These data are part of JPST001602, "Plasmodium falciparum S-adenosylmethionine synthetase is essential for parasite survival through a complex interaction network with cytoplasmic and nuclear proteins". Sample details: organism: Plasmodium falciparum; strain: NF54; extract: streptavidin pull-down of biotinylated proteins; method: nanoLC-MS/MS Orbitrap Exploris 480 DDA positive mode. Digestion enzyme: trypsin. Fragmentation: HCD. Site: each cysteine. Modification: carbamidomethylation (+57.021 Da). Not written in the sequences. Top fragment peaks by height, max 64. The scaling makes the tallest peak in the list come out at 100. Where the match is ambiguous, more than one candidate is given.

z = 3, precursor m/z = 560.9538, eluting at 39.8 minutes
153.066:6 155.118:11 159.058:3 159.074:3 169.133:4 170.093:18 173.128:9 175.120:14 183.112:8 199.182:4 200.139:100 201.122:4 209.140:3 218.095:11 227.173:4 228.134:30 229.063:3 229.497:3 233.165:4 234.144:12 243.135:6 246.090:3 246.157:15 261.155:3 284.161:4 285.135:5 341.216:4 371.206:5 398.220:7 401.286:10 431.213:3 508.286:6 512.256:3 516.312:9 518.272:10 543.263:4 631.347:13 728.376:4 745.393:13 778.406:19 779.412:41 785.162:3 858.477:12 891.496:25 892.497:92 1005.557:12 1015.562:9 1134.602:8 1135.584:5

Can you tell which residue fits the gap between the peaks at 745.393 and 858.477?
Difference 113.084, in line with leucine or isoleucine (L/I) (residue mass 113.084).

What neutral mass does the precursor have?
Applying (m/z − 1.00728) × 3 yields 1679.840 Da.

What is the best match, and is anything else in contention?
NMTSLEFLNIFHSK (high, 99%)

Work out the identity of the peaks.
234.14 y2; 371.21 y3; 518.27 y4; 631.35 y5; 745.39 y6; 858.48 y7; 1005.56 y8; 1134.60 y9; 246.09 b2; 728.38 y6-NH3; 229.06 b2-NH3; 218.10 a2
Probable second peptide in the scan: NILFDDLLR, charge 2, m/z 559.82; its peaks: 175.12 y1; 228.13 b2; 341.22 b3; 401.29 y3; 516.31 y4; 778.41 y6; 891.50 y7